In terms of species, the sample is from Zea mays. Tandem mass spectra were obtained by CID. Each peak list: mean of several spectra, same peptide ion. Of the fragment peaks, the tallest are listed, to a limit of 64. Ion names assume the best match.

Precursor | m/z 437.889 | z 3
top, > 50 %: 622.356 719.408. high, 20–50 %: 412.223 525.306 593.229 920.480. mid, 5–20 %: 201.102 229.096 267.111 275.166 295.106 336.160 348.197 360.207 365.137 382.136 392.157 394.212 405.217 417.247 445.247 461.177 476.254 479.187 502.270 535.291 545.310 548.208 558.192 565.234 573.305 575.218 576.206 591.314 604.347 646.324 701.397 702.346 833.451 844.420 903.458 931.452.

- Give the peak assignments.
  a2	201.10
b2	229.10
internal MY-CO	267.11
y3	275.17
internal MY	295.11
internal PIH	348.20
y7^2	360.21
internal YSN	365.14
internal MYS	382.14
b3	392.16
y4-H2O	394.21
internal PIHG	405.22
y4	412.22
internal PPIH	445.25
b4-H2O	461.18
internal PIHGA	476.25
b4	479.19
internal PPIHG	502.27
y5	525.31
a5	565.23
internal PPIHGA	573.31
b5-H2O	575.22
b5-NH3	576.21
b5	593.23
y6	622.36
y7	719.41
y8	833.45
y9-NH3	903.46
y9	920.48

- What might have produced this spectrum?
  PMYSNPPIHGAK [99%]

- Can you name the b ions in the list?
  b2, b3, b4 and b5.

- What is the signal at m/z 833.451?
  m/z 833.451: y8, the last 8 residues (NPPIHGAK), charge 1+.